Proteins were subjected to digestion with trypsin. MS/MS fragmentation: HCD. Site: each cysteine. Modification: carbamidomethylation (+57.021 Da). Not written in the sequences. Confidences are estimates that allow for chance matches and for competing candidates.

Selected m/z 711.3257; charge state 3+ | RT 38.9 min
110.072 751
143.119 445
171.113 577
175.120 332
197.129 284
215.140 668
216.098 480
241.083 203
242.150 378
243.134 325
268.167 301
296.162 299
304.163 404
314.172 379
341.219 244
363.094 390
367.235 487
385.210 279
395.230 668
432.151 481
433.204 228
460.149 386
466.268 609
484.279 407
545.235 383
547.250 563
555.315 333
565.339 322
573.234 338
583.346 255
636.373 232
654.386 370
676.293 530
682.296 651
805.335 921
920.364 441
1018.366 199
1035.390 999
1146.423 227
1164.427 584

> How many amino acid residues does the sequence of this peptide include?
19 residues.

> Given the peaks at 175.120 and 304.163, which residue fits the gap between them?
The separation is 129.043, consistent with glutamate (E) at residue mass 129.043.

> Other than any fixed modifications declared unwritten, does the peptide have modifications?
Yes, namely deamidation on N12.

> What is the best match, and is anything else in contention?
ELAVAVAVSQEN[Deamidated]DEENEER (0.99)

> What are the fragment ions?
y1 175.12
y2 304.16
y3 433.20
y4 547.25
y5 676.29
y6 805.34
y7 920.36
y8 1035.39
y9 1164.43
b2 243.13
b3 314.17
b5 484.28
b6 583.35
b7 654.39
y8-NH3 1018.37
y9-H2O 1146.42
b3-H2O 296.16
b4-H2O 395.23
b5-H2O 466.27
b6-H2O 565.34
b7-H2O 636.37
a2 215.14
int AV-CO 143.12
int AV 171.11
int SQ 216.10
int AVA 242.15
int AVAV 341.22

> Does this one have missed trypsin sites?
Zero missed sites.

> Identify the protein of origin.
Peptidylprolyl isomerase domain and WD repeat-containing protein 1 (PPWD1, Q96BP3), residues 31 to 49.

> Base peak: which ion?
m/z 1035.390 is labelled y8, which refers to the last 8 residues (NDEENEER), charge 1+.

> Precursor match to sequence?
That is an error of 0.0 ppm, since the calculated m/z is 711.3257.